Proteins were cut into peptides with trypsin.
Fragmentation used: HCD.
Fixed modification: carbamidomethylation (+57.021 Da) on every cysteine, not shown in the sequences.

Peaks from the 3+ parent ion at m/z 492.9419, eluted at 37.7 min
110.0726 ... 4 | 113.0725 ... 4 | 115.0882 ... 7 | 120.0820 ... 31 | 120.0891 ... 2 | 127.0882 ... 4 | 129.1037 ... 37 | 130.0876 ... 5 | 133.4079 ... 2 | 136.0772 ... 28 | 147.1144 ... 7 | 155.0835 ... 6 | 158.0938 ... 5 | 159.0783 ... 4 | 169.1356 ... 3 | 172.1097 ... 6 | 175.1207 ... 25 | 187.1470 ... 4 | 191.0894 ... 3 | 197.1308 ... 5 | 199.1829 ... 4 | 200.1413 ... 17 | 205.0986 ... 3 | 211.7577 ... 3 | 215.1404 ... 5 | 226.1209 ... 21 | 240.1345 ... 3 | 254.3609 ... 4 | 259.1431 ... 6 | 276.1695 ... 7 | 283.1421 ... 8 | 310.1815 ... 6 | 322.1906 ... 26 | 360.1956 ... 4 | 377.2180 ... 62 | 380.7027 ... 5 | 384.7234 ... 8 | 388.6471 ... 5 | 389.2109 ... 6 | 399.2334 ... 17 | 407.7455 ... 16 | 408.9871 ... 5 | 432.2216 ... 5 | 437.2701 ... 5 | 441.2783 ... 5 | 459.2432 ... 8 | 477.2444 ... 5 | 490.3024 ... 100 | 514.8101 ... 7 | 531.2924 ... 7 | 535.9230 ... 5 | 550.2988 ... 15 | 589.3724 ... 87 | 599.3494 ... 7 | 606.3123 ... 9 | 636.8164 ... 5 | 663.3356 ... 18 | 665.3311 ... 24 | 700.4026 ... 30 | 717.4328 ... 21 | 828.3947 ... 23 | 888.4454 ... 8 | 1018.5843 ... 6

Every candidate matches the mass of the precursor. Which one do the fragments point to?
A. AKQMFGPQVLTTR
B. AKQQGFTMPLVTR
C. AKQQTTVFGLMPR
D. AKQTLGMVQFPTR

Option A: AKQMFGPQVLTTR. Matched b and y ion counts: 13 for A, 3 for B, 2 for C and 4 for D.

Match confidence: 0.98
Assignments:
490.3024 y4
589.3724 y5
377.2180 y3
120.0820 imm F
700.4026 y6-NH3
175.1207 y1
717.4328 y6
226.1209 int(PQ)
663.3356 b6
200.1413 b2
399.2334 y7-NH3²⁺
407.7455 y7²⁺
606.3123 b5
888.4454 b8
459.2432 b4
283.1421 int(GPQ)
276.1695 y2
259.1431 y2-NH3
1018.5843 y9
155.0835 int(GP)
197.1308 int(LT-H2O)
158.0938 y1-NH3
215.1404 int(LT)
127.0882 int(GP-CO)
360.1956 y3-NH3
187.1470 int(LT-CO)
205.0986 int(FG)